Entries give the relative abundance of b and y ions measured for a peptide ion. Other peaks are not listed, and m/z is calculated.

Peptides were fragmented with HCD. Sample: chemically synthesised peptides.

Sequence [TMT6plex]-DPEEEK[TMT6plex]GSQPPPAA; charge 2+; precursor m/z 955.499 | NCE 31
1) [452.250,1000] (y5+)
2) [729.877,570] (b9++)
3) [355.198,310] (y4+)
4) [345.197,300] (b1+)
5) [778.404,270] (b10++)
6) [1458.748,220] (b9+)
7) [910.975,110] (b13++)
8) [826.930,100] (b11++)
9) [258.145,90] (y3+)
10) [665.848,50] (b8++)
11) [571.292,30] (b3+)
12) [829.378,30] (b5+)
13) [1330.689,30] (b8+)
14) [622.332,20] (b7++)
15) [700.335,20] (b4+)
16) [1243.657,20] (b7+)
17) [1565.801,20] (y13+)

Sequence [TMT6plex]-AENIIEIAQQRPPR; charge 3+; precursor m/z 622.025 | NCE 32
1) [369.224,1000] (y3+)
2) [483.286,1000] (y8++)
3) [657.377,1000] (b4+)
4) [748.425,1000] (b11++)
5) [899.504,1000] (b6+)

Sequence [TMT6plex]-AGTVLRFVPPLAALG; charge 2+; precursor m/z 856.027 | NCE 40
1) [726.450,1000] (b12++)
2) [690.932,750] (b11++)
3) [585.863,550] (b9++)
4) [634.390,470] (b10++)
5) [761.969,360] (b13++)
6) [537.337,350] (b8++)
7) [638.387,340] (y7+)
8) [558.345,250] (b4+)
9) [487.803,210] (b7++)
10) [1073.667,180] (b8+)
11) [189.123,160] (y2+)
12) [301.207,130] (b1+)
13) [459.276,120] (b3+)
14) [671.429,120] (b5+)
15) [827.530,100] (b6+)
16) [974.598,80] (b7+)
17) [358.229,70] (b2+)
18) [1410.847,70] (y14+)
19) [577.358,60] (y11++)
20) [1451.894,50] (b12+)
21) [541.334,30] (y6+)
22) [818.511,30] (b14++)
23) [1153.709,30] (y11+)
24) [1380.856,30] (b11+)
25) [260.160,20] (y3+)
26) [1040.625,20] (y10+)
27) [1252.778,20] (y12+)
28) [1267.772,20] (b10+)
29) [1353.825,20] (y13+)
30) [1522.931,20] (b13+)

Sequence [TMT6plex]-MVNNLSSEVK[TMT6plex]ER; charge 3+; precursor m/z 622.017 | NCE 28
1) [688.365,1000] (b4+)
2) [175.119,740] (y1+)
3) [845.466,730] (b11++)
4) [574.322,540] (b3+)
5) [361.211,480] (b1+)
6) [1063.594,470] (y7+)
7) [752.420,460] (y11++)
8) [380.748,370] (y4++)
9) [460.279,320] (b2+)
10) [702.886,320] (y10++)
11) [976.562,230] (y6+)
12) [801.449,200] (b5+)
13) [1104.556,170] (b8+)
14) [760.488,140] (y4+)
15) [532.301,130] (y7++)
16) [780.945,130] (b10++)
17) [588.843,120] (y8++)
18) [888.481,110] (b6+)
19) [1176.679,110] (y8+)
20) [1404.764,110] (y10+)
21) [661.419,100] (y3+)
22) [488.785,90] (y6++)
23) [645.864,90] (y9++)
24) [1290.721,80] (y9+)
25) [304.162,70] (y2+)
26) [975.513,70] (b7+)
27) [1203.624,60] (b9+)
28) [331.213,50] (y3++)
29) [445.269,50] (y5++)
30) [1503.833,30] (y11+)

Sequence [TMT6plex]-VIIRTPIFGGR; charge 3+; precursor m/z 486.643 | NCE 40
1) [646.367,1000] (y6+)
2) [442.323,920] (b2+)
3) [436.230,870] (y4+)
4) [356.258,690] (b4++)
5) [329.239,470] (b1+)
6) [175.119,430] (y1+)
7) [555.407,340] (b3+)
8) [747.415,300] (y7+)
9) [565.346,290] (y10++)
10) [642.406,290] (b10++)
11) [549.314,280] (y5+)
12) [511.850,260] (b7++)
13) [289.162,240] (y3+)
14) [323.687,180] (y6++)
15) [613.895,160] (b9++)
16) [406.781,150] (b5++)
17) [585.384,120] (b8++)
18) [508.804,80] (y9++)
19) [452.262,40] (y8++)
20) [455.308,40] (b6++)
21) [232.140,30] (y2+)
22) [218.619,20] (y4++)
23) [374.211,20] (y7++)
24) [1129.684,20] (y10+)

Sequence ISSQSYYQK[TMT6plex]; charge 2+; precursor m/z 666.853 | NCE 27
1) [504.334,1000] (y2+)
2) [917.493,950] (y5+)
3) [376.276,830] (y1+)
4) [830.461,640] (y4+)
5) [566.795,330] (y7++)
6) [201.123,200] (b2+)
7) [523.279,200] (y6++)
8) [610.311,160] (y8++)
9) [416.214,110] (b4+)
10) [503.246,110] (b5+)
11) [1132.584,90] (y7+)
12) [957.431,50] (b8+)
13) [1045.552,50] (y6+)

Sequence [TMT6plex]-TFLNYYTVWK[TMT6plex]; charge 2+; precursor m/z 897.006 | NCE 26
1) [562.355,1000] (y2+)
2) [376.276,720] (y1+)
3) [868.477,570] (b5+)
4) [1202.641,520] (y7+)
5) [1231.656,510] (b8+)
6) [591.370,480] (b3+)
7) [925.534,480] (y5+)
8) [762.471,470] (y4+)
9) [705.413,410] (b4+)
10) [478.286,400] (b2+)
11) [1031.540,400] (b6+)
12) [331.218,390] (b1+)
13) [1088.598,360] (y6+)
14) [1132.588,320] (b7+)
15) [1315.725,300] (y8+)
16) [1462.793,290] (y9+)
17) [661.423,270] (y3+)
18) [1417.735,230] (b9+)

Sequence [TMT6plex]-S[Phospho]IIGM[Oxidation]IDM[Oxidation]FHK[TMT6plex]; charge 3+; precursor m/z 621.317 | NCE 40
1) [376.276,1000] (y1+)
2) [257.171,730] (y2++)
3) [513.335,700] (y2+)
4) [680.358,220] (b4+)
5) [660.403,200] (y3+)
6) [330.705,170] (y3++)
7) [397.169,160] (b1+)
8) [623.337,160] (b3+)
9) [827.394,80] (b5+)
10) [404.223,70] (y4++)
11) [461.736,50] (y5++)
12) [922.465,30] (y5+)
13) [510.253,20] (b2+)
14) [518.278,20] (y6++)
15) [807.438,10] (y4+)
16) [1055.505,10] (b7+)

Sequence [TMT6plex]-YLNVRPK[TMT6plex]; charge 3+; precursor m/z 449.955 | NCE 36
1) [473.328,1000] (y2+)
2) [364.753,648] (y4++)
3) [620.361,444] (b3+)
4) [393.234,296] (b1+)
5) [376.276,278] (y1+)
6) [506.318,278] (b2+)
7) [438.269,167] (b5++)
8) [237.168,148] (y2++)
9) [719.429,148] (b4+)
10) [478.316,130] (y6++)
11) [315.218,37] (y3++)
12) [421.774,19] (y5++)
13) [842.541,19] (y5+)
14) [955.625,19] (y6+)

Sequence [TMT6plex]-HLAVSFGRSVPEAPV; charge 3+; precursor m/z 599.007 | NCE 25
1) [790.941,1000] (b13++)
2) [215.139,650] (y2+)
3) [755.422,270] (b12++)
4) [642.375,190] (b10++)
5) [286.176,110] (y3+)
6) [512.271,50] (y5+)
7) [276.179,20] (b3++)
8) [551.350,20] (b3+)
9) [325.713,10] (b4++)
10) [480.313,10] (b2+)
11) [592.841,10] (b9++)

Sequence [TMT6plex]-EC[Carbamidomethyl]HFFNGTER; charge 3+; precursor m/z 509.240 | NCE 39
1) [519.243,1000] (b2+)
2) [723.342,770] (y6+)
3) [656.302,750] (b3+)
4) [576.274,620] (y5+)
5) [328.655,610] (b3++)
6) [175.119,490] (y1+)
7) [359.213,360] (b1+)
8) [462.231,300] (y4+)
9) [870.410,260] (y7+)
10) [402.189,190] (b4++)
11) [803.371,50] (b4+)
12) [304.162,40] (y2+)
13) [405.209,40] (y3+)
14) [475.723,30] (b5++)
15) [561.255,30] (b7++)
16) [532.745,20] (b6++)
17) [584.254,20] (y9++)
18) [504.238,10] (y8++)

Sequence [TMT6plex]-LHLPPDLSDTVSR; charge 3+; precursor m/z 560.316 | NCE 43
1) [480.313,1000] (b2+)
2) [343.254,550] (b1+)
3) [462.267,280] (y4+)
4) [593.397,240] (b3+)
5) [777.410,240] (y7+)
6) [989.490,210] (y9+)
7) [664.326,170] (y6+)
8) [175.119,130] (y1+)
9) [892.437,130] (y8+)
10) [240.660,80] (b2++)
11) [543.775,80] (y10++)
12) [577.294,70] (y5+)
13) [495.249,60] (y9++)
14) [262.151,30] (y2+)
15) [361.219,30] (y3+)
16) [1086.543,30] (y10+)
17) [297.202,20] (b3++)
18) [345.729,10] (b4++)
19) [451.768,10] (b6++)